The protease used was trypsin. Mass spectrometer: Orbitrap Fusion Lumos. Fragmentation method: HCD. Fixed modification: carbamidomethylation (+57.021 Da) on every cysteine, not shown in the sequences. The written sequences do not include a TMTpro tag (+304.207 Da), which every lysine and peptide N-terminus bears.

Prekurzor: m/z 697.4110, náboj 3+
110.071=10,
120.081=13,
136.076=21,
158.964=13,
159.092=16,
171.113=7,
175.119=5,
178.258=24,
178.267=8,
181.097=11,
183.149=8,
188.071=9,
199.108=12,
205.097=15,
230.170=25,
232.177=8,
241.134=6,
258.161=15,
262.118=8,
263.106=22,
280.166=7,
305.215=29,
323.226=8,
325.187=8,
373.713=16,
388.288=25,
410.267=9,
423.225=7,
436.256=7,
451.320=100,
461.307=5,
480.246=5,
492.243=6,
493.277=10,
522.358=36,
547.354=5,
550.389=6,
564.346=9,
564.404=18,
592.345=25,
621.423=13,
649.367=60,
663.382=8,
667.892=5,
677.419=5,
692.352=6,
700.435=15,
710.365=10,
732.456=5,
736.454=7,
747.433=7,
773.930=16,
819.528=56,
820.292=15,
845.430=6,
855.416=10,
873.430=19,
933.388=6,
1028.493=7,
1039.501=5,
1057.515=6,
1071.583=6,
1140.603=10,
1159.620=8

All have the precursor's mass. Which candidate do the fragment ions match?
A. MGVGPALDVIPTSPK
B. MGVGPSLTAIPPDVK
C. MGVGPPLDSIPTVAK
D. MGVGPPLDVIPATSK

Choice C (MGVGPPLDSIPTVAK). The b and y ions that match come to 6 for A, 6 for B, 10 for C and 6 for D.

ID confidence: almost certain, 99%
Ion assignments:
ion	m/z
y1	451.320
y2	522.358
y3	621.423
y5	819.528
y5 2+	410.267
b1	436.256
b2	493.277
b3	592.345
b4	649.367
b8	1071.583
b9-H2O	1140.603
a3	564.346
int. PPLD	423.225
whole tag	305.215